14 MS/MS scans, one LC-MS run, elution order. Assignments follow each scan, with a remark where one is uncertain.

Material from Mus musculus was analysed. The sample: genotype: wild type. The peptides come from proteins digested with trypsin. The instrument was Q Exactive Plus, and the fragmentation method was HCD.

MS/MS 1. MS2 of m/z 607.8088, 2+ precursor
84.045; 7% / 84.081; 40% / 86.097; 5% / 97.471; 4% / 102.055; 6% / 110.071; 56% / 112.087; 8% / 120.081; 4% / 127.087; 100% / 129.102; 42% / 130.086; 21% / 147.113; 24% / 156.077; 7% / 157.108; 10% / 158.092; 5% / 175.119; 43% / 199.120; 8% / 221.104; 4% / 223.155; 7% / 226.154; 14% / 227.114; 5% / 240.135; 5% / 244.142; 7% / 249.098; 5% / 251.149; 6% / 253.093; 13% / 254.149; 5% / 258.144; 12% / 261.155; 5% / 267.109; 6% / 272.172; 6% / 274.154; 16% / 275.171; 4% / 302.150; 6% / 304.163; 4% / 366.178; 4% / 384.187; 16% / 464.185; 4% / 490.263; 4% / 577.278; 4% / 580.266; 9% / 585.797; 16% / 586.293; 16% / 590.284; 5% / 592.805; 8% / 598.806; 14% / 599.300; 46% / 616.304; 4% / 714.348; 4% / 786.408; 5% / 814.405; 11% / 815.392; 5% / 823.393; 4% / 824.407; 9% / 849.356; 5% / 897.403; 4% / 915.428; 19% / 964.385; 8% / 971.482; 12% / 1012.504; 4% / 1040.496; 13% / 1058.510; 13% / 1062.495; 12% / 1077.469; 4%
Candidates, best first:
- RSPTSSPTPQ(deam)R - confident, 99%
Matched peaks: Imm-R-NH3 at 112.087; y1-H2O at 157.108; y1-NH3 at 158.092; y1 at 175.119; b2-NH3 at 227.114; b2 at 244.142; y2 at 304.163; y3-NH3 at 384.187; parent-H2O 2+ at 598.806; parent-NH3 2+ at 599.300; b6 at 616.304; a8 at 786.408; b8 at 814.405; y9 at 971.482; a10 at 1012.504; b10 at 1040.496; y10 at 1058.510

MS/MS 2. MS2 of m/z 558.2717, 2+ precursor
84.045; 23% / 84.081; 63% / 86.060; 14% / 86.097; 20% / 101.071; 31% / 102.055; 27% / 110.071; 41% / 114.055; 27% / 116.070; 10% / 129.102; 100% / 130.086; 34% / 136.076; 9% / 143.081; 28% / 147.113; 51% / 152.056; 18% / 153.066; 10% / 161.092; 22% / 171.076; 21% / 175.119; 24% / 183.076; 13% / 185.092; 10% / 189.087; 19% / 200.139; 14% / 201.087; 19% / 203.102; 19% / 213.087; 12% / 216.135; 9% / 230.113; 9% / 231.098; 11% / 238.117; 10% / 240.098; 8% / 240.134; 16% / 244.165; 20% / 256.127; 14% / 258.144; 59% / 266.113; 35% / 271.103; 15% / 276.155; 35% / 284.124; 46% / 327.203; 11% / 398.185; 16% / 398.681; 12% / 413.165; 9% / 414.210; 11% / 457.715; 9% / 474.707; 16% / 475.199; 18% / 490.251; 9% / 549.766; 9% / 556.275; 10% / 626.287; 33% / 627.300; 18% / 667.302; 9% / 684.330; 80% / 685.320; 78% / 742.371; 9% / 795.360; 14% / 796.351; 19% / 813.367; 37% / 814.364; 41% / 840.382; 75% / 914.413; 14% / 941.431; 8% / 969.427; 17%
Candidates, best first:
- (cam)-AERPDVDEK - doubtful, 30%
- AE(cam)RPDVDEK - doubtful, 10%
- something unlisted - tentative, 60%
Matched peaks (top candidate): Imm-E-H2O at 84.045; Imm-K-NH3 at 84.081; a1 at 101.071; Imm-E at 102.055; y1-H2O at 129.102; y1-NH3 at 130.086; y1 at 147.113; a2 at 230.113; b2-H2O at 240.098; y2-H2O at 258.144; y2 at 276.155; b3 at 414.210; y4 at 490.251; b5 at 626.287; b7 at 840.382; a8 at 941.431; b8 at 969.427

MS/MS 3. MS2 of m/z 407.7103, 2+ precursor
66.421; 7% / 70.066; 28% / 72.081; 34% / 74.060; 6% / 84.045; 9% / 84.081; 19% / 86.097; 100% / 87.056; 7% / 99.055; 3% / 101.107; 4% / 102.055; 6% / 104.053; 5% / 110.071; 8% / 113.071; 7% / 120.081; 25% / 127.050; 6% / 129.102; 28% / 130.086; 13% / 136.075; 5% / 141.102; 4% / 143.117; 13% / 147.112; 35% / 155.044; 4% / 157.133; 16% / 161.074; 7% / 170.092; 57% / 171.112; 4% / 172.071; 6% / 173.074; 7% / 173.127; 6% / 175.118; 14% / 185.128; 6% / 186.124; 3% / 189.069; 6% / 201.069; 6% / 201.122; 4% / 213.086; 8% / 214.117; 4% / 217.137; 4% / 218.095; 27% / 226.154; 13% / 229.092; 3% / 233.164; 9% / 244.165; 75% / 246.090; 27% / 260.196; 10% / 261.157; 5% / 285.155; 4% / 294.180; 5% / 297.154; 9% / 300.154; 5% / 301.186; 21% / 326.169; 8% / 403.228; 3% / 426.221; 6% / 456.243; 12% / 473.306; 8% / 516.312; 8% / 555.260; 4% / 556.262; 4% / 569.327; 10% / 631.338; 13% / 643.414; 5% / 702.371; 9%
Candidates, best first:
- (cam)-GMLPDPK - tentative, 40%
- something unlisted - tentative, 60%
Matched peaks: Imm-P at 70.066; Imm-K-NH3 at 84.081; Imm-L/I at 86.097; a1 at 87.056; Imm-K at 101.107; Imm-M at 104.053; y1-H2O at 129.102; y1-NH3 at 130.086; y1 at 147.112; internal PD at 213.086; a2 at 218.095; y2-H2O at 226.154; y2 at 244.165; b2 at 246.090; internal LPD at 326.169; y4 at 456.243; y5 at 569.327

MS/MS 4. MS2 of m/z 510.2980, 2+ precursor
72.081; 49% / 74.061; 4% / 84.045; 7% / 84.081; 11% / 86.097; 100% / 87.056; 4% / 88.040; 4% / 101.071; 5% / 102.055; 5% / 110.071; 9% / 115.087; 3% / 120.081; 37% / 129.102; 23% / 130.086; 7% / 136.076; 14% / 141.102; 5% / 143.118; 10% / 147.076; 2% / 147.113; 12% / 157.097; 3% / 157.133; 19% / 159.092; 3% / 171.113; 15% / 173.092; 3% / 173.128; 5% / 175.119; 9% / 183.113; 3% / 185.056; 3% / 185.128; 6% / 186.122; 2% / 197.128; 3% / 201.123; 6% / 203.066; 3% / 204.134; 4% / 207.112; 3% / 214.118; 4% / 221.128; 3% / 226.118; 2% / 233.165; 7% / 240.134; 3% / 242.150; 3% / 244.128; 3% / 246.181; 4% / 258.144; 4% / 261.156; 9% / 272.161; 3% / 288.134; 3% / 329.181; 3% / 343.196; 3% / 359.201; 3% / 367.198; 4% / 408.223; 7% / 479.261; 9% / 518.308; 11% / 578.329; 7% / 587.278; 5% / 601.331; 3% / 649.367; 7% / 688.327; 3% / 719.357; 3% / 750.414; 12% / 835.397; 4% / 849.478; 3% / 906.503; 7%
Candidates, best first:
- IGVTAVAFNK - confident, 99%
Matched peaks: Imm-V at 72.081; Imm-T at 74.061; Imm-K-NH3 at 84.081; Imm-L/I at 86.097; Imm-N at 87.056; Imm-F at 120.081; y1-H2O at 129.102; y1-NH3 at 130.086; a2 at 143.118; y1 at 147.113; internal GV at 157.097; b2 at 171.113; internal TA at 173.092; internal VT-CO at 173.128; internal VT-H2O at 183.113; internal VT at 201.123; internal GVT-H2O at 240.134; internal AVA at 242.150; y2-NH3 at 244.128; internal GVT at 258.144; y2 at 261.156; internal VTA at 272.161; internal GVTA at 329.181; internal TAVA at 343.196; y7-NH3 2+ at 367.198; y3 at 408.223; y4 at 479.261; y5 at 578.329; y6 at 649.367; y7 at 750.414; y8 at 849.478; y9 at 906.503

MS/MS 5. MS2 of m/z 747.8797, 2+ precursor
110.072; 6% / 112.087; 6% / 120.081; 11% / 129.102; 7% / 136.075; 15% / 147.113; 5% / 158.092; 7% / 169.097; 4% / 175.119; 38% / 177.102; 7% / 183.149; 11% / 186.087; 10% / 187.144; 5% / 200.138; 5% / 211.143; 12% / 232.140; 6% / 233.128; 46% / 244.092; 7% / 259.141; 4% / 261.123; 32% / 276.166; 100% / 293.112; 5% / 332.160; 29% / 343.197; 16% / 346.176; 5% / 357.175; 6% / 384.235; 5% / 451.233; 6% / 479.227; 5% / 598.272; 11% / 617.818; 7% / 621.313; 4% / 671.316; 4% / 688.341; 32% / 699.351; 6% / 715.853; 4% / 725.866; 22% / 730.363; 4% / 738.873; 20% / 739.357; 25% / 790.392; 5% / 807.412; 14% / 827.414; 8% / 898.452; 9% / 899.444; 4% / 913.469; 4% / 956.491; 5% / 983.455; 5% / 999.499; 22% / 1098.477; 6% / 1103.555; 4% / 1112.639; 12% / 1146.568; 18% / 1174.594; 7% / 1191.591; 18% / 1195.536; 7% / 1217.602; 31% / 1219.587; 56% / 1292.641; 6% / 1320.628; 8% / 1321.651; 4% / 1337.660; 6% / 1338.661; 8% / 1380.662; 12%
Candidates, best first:
- PYAFTARPWETR - confident, 99%
Matched peaks: Imm-R-NH3 at 112.087; Imm-F at 120.081; Imm-Y at 136.075; y1-NH3 at 158.092; y1 at 175.119; a2 at 233.128; y2-NH3 at 259.141; b2 at 261.123; y2 at 276.166; b3 at 332.160; a4 at 451.233; b4 at 479.227; y10 2+ at 617.818; y5-NH3 at 671.316; y5 at 688.341; y11 2+ at 699.351; parent-H2O 2+ at 738.873; parent-NH3 2+ at 739.357; b7-NH3 at 790.392; b7 at 807.412; y6-NH3 at 827.414; y7-NH3 at 898.452; y8-NH3 at 999.499; y9-NH3 at 1146.568; a10 at 1191.591; y10-NH3 at 1217.602; b10 at 1219.587; a11 at 1292.641; b11 at 1320.628; y11-NH3 at 1380.662

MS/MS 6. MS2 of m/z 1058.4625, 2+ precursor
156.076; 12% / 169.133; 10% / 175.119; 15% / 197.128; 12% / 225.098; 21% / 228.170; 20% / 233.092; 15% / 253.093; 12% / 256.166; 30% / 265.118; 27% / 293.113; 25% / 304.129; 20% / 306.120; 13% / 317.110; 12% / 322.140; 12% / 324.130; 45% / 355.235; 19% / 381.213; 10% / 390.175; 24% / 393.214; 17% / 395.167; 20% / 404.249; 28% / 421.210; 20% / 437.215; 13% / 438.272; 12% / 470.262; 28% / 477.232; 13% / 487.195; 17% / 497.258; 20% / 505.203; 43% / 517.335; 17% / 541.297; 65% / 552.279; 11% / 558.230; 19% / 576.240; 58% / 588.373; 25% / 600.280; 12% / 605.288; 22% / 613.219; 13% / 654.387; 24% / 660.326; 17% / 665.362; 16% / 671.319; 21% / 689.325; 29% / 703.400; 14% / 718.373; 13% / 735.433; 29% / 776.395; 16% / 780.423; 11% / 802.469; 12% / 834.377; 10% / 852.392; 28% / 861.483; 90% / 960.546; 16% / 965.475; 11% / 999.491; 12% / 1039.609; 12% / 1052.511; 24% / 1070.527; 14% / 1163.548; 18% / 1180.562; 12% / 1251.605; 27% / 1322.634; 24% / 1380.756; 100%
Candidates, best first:
- YEGSGDGGAAAQSLYIAN(deam)HAY - confident, 98%
Matched peaks: a2 at 265.118; b2 at 293.113; internal GSGD at 317.110; a3 at 322.140; internal AN(deam)H at 324.130; y3 at 390.175; internal AN(deam)HA at 395.167; internal IAN(deam)H at 437.215; y4-H2O at 487.195; y4 at 505.203; y5 at 576.240; y6 at 689.325; y7 at 852.392; y8 at 965.475; y9 at 1052.511; y10-NH3 at 1163.548; y10 at 1180.562; y11 at 1251.605; y12 at 1322.634

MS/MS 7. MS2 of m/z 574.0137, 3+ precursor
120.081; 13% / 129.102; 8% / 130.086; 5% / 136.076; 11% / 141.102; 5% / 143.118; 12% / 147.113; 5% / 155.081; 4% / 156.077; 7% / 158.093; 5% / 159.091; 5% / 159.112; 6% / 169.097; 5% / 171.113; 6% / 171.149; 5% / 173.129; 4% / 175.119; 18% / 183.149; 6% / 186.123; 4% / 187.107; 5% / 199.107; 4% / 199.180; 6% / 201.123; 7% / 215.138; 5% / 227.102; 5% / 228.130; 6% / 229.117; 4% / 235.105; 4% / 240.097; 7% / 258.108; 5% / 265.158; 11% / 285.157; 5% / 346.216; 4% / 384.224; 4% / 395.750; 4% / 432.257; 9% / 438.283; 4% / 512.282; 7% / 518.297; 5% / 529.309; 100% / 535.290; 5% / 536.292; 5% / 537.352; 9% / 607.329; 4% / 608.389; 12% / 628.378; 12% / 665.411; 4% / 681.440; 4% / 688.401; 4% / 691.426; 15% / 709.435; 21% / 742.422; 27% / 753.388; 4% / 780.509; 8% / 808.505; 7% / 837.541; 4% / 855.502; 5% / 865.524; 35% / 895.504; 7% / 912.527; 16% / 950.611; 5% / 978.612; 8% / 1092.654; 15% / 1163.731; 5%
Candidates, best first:
- ARPLVATVGLNVPASVR - confident, 99%
Matched peaks: internal PA-CO at 141.102; internal VA-CO at 143.118; y1-NH3 at 158.093; internal SV-CO at 159.112; internal PA at 169.097; internal VA at 171.113; internal TV-CO at 173.129; y1 at 175.119; internal SV at 187.107; internal TV at 201.123; y5 2+ at 265.158; internal GLN at 285.157; b7-H2O 2+ at 346.216; internal VGLN at 384.224; b8-H2O 2+ at 395.750; y4 at 432.257; b4 at 438.283; y5-NH3 at 512.282; y5 at 529.309; b5 at 537.352; b6 at 608.389; y6 at 628.378; a7 at 681.440; b7-H2O at 691.426; b7 at 709.435; y7 at 742.422; a8 at 780.509; b8 at 808.505; y8 at 855.502; b9 at 865.524; y9-NH3 at 895.504; y9 at 912.527; a10 at 950.611; b10 at 978.612; b11 at 1092.654

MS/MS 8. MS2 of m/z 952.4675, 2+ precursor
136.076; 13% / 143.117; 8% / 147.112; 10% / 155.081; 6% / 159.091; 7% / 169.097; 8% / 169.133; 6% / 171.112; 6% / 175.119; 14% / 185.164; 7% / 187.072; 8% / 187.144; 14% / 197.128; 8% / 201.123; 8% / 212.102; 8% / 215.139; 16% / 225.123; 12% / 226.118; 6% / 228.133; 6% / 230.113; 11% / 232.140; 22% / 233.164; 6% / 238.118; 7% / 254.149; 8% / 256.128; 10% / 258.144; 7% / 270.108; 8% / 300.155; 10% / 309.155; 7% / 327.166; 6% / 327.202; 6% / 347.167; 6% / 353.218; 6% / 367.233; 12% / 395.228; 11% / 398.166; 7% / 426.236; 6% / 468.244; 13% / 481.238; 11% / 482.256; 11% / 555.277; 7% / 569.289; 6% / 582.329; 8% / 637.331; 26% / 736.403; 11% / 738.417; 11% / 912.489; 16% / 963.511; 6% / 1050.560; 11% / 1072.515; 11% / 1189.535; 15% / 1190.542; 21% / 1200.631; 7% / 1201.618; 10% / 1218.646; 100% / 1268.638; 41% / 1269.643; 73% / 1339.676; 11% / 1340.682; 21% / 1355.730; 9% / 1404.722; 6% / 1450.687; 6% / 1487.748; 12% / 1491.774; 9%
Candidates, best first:
- N(deam)ATQFAPVC(cam)PQNIIDGR picked at isotope +2 - fairly confident, 90%
Matched peaks: y1 at 175.119; b2 at 187.072; y2 at 232.140; b3-H2O at 270.108; y3 at 347.167; b4-H2O at 398.166; y8 at 912.489; y9 at 1072.515; y11 at 1268.638; y11 M+1 at 1269.643; y12 at 1339.676; y12 M+1 at 1340.682

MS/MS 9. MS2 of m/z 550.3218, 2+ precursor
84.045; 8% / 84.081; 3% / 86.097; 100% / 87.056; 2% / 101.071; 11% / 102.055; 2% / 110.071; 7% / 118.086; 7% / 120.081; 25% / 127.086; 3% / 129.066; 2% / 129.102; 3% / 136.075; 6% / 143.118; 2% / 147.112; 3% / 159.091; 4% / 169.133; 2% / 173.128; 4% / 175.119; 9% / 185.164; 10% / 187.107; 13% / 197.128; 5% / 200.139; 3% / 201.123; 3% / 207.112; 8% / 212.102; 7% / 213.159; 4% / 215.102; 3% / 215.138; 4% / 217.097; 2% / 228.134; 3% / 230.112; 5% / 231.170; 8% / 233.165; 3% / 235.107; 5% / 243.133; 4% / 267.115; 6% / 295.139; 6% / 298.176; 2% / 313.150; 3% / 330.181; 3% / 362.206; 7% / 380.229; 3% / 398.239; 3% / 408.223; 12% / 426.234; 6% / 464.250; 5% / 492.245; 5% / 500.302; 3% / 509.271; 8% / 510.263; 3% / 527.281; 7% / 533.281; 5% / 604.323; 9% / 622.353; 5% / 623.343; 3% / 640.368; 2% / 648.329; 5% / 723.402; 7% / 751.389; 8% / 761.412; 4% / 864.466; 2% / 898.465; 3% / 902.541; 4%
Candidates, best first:
- (cam)-GPTITLTQIV - leaning, 75%
- something unlisted - doubtful, 25%
Matched peaks: Imm-Q-NH3 at 84.045; Imm-L/I at 86.097; a1 at 87.056; Imm-Q at 101.071; y1 at 118.086; internal TI-H2O at 197.128; b2 at 212.102; y2-H2O at 213.159; internal TI at 215.138; internal TQ at 230.112; y2 at 231.170; b3-H2O at 295.139; b3 at 313.150; a4 at 398.239; b4-H2O at 408.223; b4 at 426.234; b5-H2O at 509.271; b5 at 527.281; b6-H2O at 622.353; b6 at 640.368; b7-H2O at 723.402

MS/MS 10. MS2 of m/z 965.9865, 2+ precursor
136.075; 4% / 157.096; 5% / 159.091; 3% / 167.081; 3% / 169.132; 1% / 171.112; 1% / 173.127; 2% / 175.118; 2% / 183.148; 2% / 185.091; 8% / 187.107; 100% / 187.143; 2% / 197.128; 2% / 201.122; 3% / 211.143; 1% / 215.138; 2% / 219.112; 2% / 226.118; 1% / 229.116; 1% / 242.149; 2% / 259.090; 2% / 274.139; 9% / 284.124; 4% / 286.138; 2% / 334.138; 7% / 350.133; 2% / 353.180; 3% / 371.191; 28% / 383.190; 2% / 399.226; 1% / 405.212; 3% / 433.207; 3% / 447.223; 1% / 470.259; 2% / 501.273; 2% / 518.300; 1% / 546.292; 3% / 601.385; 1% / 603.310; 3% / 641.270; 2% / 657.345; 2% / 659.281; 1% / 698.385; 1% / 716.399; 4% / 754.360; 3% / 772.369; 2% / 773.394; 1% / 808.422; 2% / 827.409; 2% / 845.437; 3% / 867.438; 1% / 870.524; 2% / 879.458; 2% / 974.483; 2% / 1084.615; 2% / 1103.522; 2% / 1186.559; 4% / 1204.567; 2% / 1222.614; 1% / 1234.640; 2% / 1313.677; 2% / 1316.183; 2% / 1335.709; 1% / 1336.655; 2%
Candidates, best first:
- FADVLGLEEETLGSVPSPA - confident, 99%
Matched peaks: internal PS-CO at 157.096; internal PS-H2O at 167.081; internal VP-CO at 169.132; internal LG at 171.112; internal PS at 185.091; y2 at 187.107; internal TL-CO at 187.143; internal VP at 197.128; internal TL at 215.138; b2 at 219.112; internal EE at 259.090; y3 at 274.139; internal ADV at 286.138; b3 at 334.138; y4-H2O at 353.180; y4 at 371.191; a4 at 405.212; b4 at 433.207; y5 at 470.259; b5 at 546.292; b6 at 603.310; b7-H2O at 698.385; b7 at 716.399; b8 at 845.437; b9 at 974.483; b10 at 1103.522; b11-H2O at 1186.559; b11 at 1204.567

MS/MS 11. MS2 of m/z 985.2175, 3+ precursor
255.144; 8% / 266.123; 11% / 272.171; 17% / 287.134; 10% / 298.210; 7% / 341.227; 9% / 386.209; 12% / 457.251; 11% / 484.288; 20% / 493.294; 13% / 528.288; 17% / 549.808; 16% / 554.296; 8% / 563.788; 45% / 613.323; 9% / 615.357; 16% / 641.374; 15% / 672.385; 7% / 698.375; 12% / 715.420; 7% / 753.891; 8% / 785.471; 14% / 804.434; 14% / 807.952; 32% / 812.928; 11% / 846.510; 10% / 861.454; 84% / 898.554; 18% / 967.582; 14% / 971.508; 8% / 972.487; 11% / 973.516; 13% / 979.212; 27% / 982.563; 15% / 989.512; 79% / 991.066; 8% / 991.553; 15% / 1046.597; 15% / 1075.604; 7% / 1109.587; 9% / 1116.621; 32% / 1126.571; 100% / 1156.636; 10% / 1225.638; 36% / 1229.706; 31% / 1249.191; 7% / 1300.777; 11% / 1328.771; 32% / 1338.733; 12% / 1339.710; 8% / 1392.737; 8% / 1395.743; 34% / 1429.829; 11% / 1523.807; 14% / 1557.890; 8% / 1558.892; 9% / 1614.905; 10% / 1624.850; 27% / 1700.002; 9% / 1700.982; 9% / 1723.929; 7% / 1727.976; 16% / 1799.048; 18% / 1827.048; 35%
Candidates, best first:
- RALPFSLISMLVTQGLVHQGYLAANPR picked at isotope +1 - confident, 99%
Matched peaks: y2-NH3 at 255.144; internal HQ at 266.123; y2 at 272.171; internal TQG at 287.134; b3 at 341.227; y3 at 386.209; y4 at 457.251; b9-H2O 2+ at 484.288; b9 2+ at 493.294; y5 at 528.288; b10-H2O 2+ at 549.808; y10 2+ at 563.788; y11 2+ at 613.323; b11 2+ at 615.357; y6 at 641.374; b6 at 672.385; y13 2+ at 698.375; b13 2+ at 715.420; y14-NH3 2+ at 753.891; b7 at 785.471; y7 at 804.434; b15 2+ at 807.952; y15 2+ at 812.928; y8 at 861.454; b8 at 898.554; b9-H2O at 967.582; y9-NH3 at 972.487; parent-NH3 3+ at 979.212; b18 2+ at 982.563; y9 at 989.512; b19 2+ at 1046.597; b10 at 1116.621; y10 at 1126.571; b21 2+ at 1156.636; y11 at 1225.638; b11 at 1229.706; a12 at 1300.777; b12 at 1328.771; y12 at 1338.733; y13 at 1395.743; b13 at 1429.829; y14 at 1523.807; b14 at 1557.890; b14 M+1 at 1558.892; b15 at 1614.905; y15 at 1624.850; y16 at 1723.929; b16 at 1727.976; a17 at 1799.048; b17 at 1827.048

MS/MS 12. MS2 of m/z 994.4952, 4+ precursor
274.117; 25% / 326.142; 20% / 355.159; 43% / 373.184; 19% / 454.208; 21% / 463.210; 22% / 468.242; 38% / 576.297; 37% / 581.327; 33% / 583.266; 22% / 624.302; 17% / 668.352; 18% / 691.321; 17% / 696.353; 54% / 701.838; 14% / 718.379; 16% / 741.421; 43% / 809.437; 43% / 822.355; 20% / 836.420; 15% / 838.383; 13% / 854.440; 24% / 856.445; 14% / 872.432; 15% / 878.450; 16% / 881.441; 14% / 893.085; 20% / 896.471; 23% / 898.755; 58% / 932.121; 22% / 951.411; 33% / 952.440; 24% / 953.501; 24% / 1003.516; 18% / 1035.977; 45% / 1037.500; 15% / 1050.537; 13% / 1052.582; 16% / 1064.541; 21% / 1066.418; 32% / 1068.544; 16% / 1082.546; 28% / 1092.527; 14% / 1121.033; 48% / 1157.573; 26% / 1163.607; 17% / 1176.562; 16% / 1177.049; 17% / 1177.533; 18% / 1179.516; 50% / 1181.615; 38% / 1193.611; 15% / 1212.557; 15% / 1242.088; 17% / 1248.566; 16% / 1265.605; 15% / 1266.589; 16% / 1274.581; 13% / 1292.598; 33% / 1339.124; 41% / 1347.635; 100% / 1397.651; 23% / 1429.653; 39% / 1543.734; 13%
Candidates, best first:
- LDPQELLSWVVPNNQGIAQEEALHLIDEMDLNSDK picked at isotope +1 - confident, 98%
Matched peaks: internal SW at 274.117; internal PNN at 326.142; internal PQE at 355.159; internal SWV at 373.184; y4 at 463.210; internal PQEL at 468.242; y5 at 576.297; internal PQELL at 581.327; b5 at 583.266; y6 at 691.321; b6 at 696.353; b7 at 809.437; y7 at 822.355; b8-H2O at 878.450; b8 at 896.471; y24 3+ at 898.755; y8 at 951.411; y18 2+ at 1035.977; b9-H2O at 1064.541; y9 at 1066.418; b9 at 1082.546; y19 2+ at 1092.527; y20 2+ at 1121.033; b10-H2O at 1163.607; y21-NH3 2+ at 1176.562; y10 at 1179.516; b10 at 1181.615; y22 2+ at 1242.088; y11-H2O at 1274.581; y11 at 1292.598; y24-NH3 2+ at 1339.124; y24 2+ at 1347.635; y12 at 1429.653

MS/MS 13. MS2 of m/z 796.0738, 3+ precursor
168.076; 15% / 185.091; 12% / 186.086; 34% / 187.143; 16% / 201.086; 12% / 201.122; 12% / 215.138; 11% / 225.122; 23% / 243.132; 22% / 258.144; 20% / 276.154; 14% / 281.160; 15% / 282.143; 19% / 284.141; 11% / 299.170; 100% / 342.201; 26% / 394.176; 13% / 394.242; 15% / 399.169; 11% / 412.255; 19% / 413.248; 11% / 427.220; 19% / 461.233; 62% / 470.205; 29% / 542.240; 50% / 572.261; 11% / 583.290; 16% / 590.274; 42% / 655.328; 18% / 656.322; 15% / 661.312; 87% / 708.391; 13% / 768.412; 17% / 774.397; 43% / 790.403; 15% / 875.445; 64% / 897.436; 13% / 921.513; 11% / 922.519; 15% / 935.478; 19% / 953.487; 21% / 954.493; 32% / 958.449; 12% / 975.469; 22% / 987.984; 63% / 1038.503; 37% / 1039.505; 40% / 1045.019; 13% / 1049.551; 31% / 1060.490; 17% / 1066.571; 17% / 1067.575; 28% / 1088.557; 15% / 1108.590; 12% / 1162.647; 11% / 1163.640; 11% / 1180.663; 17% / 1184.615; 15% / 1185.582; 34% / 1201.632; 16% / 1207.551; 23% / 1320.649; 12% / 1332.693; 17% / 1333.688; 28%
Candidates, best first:
- QGLLPSLEDLLFYTIAEGQEK with a sodium ion in place of a proton (+21.982 Da); the site is not settled - fairly confident, 90%
Matched peaks: b2-H2O at 168.076; internal PS at 185.091; b2 at 186.086; internal TI-CO at 187.143; internal AE at 201.086; internal SL at 201.122; internal TI at 215.138; y2-H2O at 258.144; y2 at 276.154; b3-H2O at 281.160; b3-NH3 at 282.143; b3 at 299.170; internal DLL at 342.201; b4-H2O at 394.242; b4 at 412.255; y4 at 461.233; y5-H2O at 572.261; y5 at 590.274; y6 at 661.312; y7 at 774.397; parent-NH3 3+ at 790.403; y8 at 875.445; b9-NH3 at 958.449; b9 at 975.469; y17 2+ at 987.984; y9 at 1038.503; y9 M+1 at 1039.505; b10 at 1088.557; b11-NH3 at 1184.615; y10 at 1185.582; b11 at 1201.632

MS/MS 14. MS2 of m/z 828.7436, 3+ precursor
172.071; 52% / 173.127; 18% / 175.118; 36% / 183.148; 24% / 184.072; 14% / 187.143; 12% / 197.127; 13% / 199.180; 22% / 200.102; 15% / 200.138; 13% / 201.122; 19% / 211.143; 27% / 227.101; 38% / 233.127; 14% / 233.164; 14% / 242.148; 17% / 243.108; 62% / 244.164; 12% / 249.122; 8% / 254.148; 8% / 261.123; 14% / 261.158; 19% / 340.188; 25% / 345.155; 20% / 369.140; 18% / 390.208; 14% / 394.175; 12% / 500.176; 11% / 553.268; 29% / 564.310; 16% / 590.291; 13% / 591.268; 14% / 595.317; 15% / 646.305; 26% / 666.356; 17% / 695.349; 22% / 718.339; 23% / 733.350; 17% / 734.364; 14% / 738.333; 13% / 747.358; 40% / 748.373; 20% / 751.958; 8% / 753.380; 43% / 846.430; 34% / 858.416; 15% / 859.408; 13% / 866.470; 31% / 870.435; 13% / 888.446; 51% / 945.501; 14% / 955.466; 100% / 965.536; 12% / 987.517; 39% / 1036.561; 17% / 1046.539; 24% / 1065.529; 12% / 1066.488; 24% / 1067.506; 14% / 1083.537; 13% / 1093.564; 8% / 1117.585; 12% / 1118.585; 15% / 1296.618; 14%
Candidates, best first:
- GNAFPEIFYTFLQPYMAQFAK picked at isotope +1 - fairly confident, 90%
Matched peaks: b2 at 172.071; y2-H2O at 200.138; y2-NH3 at 201.122; b3 at 243.108; y5 at 564.310; y10-NH3 2+ at 590.291; y6 at 695.349; y7 at 858.416; y8 at 955.466; y9-NH3 at 1066.488; y9 at 1083.537